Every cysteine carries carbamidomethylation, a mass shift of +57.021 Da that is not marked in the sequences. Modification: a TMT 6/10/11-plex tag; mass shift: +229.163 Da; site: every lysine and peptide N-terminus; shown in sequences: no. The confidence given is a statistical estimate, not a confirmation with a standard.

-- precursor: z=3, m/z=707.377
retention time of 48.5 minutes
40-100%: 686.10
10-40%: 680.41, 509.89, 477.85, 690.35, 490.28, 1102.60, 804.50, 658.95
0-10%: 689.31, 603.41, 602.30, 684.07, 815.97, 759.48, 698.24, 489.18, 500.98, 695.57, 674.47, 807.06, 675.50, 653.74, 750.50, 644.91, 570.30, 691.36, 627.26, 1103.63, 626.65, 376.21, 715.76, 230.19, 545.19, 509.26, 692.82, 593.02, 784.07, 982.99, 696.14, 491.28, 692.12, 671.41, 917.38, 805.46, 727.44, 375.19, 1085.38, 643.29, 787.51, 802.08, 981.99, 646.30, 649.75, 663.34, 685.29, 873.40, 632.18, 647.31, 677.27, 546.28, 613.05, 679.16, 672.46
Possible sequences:
#1 RDAM[+15.9949]PSDANLNSINK, confident, 99%
Mods: oxidation on M4; Molecular formula: C82[13C]8H152N24[15N]2O30S; Explained intensity: 31%; Bond coverage: 8 of 14; Source protein: Protein phosphatase 3 catalytic subunit alpha (Ppp3ca, P63328); Location: 487-501; Observed mass: 2119.109 Da; Order taken from the database: R1-D7
Peak assignments: 376.21 y(1); 490.28 y(2); 603.41 y(3); 690.35 y(4); 804.50 y(5); 1102.60 y(8); 509.89 b(7)^2; 545.19 b(8)^2; 602.30 b(9)^2; 658.95 b(10)^2; 715.76 b(11)^2; 759.48 b(12)^2; 815.97 b(13)^2; 491.28 y(2) 13C; 805.46 y(5) 13C; 1103.63 y(8) 13C

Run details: Taxon: Mus musculus. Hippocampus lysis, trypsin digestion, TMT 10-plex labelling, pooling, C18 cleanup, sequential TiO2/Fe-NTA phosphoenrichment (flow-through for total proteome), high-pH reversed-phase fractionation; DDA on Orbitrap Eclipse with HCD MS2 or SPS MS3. The sample: strain: C57BL/6J background; material: hippocampus; time: postnatal day 20; extract: total proteome (phospho-enrichment flow-through), high-pH reversed-phase fraction; tmt mix: 5 control and 5 Ndr1/2 double knockout hippocampi; fraction: high-pH fraction 4. Proteins were cut into peptides with trypsin. Fragment spectra were generated by CID and measured on Orbitrap Eclipse. Fragment m/z values are accurate only to about 0.5.